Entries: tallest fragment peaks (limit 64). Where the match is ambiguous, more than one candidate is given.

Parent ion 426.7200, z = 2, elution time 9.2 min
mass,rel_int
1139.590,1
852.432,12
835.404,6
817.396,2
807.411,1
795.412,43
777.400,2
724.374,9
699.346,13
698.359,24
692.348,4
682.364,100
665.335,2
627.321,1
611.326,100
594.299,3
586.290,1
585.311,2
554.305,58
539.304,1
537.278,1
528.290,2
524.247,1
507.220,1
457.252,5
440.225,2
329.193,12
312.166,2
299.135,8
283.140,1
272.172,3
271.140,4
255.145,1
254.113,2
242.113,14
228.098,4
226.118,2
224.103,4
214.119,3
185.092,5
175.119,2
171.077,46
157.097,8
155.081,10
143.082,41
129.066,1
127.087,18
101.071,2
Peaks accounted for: imm Q (101.071); int. GP-28 (127.087); int. AG (129.066); a2 (143.082); int. GP (155.081); int. P[Oxidation]A-28 (157.097); b2 (171.077); y1 (175.119); int. P[Oxidation]A (185.092); a3 (214.119); b3-18 (224.103); int. PQ (226.118); b3 (242.113); y2-17 (255.145); a4 (271.140); y2 (272.172); int. GPQ (283.140); b4 (299.135); y3-17 (312.166); y3 (329.193); y4-17 (440.225); y4 (457.252); b6-17 (507.220); b6 (524.247); y5-17 (537.278); y5 (554.305); y6-17 (594.299); y6 (611.326); y7-17 (665.335); y7 (682.364); y8 (795.412); precursor (852.432)
Proposed peptide: GP[Oxidation]AGPQGPR, probability 75%
Precursor neutral mass: 851.425 Da

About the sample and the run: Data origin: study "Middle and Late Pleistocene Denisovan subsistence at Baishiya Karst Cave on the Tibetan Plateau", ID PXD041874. Sample details: material: bone; setting: modern reference specimen. The peptides result from digestion with trypsin. Instrument = Orbitrap Exploris 480.